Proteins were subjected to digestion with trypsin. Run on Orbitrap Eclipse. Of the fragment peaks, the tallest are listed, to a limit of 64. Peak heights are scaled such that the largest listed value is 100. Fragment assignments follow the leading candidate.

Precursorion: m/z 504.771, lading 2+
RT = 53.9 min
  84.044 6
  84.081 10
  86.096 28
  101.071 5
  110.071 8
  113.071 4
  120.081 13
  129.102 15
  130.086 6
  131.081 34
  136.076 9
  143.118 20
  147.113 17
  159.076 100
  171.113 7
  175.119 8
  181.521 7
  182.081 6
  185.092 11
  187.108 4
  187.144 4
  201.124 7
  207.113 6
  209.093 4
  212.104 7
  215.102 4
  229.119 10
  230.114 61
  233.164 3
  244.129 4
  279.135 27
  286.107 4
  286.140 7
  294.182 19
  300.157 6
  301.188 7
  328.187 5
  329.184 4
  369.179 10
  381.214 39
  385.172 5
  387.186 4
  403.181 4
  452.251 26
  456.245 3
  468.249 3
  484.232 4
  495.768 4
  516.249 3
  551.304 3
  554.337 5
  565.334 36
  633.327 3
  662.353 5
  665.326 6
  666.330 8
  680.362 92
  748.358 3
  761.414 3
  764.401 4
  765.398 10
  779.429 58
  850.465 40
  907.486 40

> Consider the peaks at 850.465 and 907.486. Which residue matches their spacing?
Observed difference: 57.021. Matching residue: glycine (G). Residue mass: 57.021.

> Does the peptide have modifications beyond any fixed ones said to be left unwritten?
No.

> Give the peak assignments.
147.113 (y(1)) | 294.182 (y(2)) | 381.214 (y(3)) | 452.251 (y(4)) | 565.334 (y(5)) | 680.362 (y(6)) | 779.429 (y(7)) | 850.465 (y(8)) | 907.486 (y(9)) | 159.076 (b(2)) | 230.114 (b(3)) | 329.184 (b(4)) | 129.102 (y(1)-H2O) | 130.086 (y(1)-NH3) | 662.353 (y(6)-H2O) | 761.414 (y(7)-H2O) | 212.104 (b(3)-H2O) | 131.081 (a(2)) | 301.188 (a(4)) | 495.768 (precursor-H2O^2+) | 143.118 (int AV-CO) | 171.113 (int AV) | 187.108 (int VD-CO) | 201.124 (int DL-CO) | 215.102 (int VD) | 229.119 (int DL) | 286.140 (int AVD) | 300.157 (int DLA) | 328.187 (int VDL) | 387.186 (int DLAS) | 84.081 (immonium K-NH3) | 86.096 (immonium L/I) | 120.081 (immonium F)

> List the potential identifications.
TGAVDLASFK (prob. 0.99)

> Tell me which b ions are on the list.
b2, b3 and b4.

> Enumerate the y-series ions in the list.
y1, y2, y3, y4, y5, y6, y7, y8 and y9.

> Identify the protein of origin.
Activating signal cointegrator 1 complex subunit 3 family 1 ASCC3L1, putative (TGME49_223390, S8G5E6), residues 582 to 591.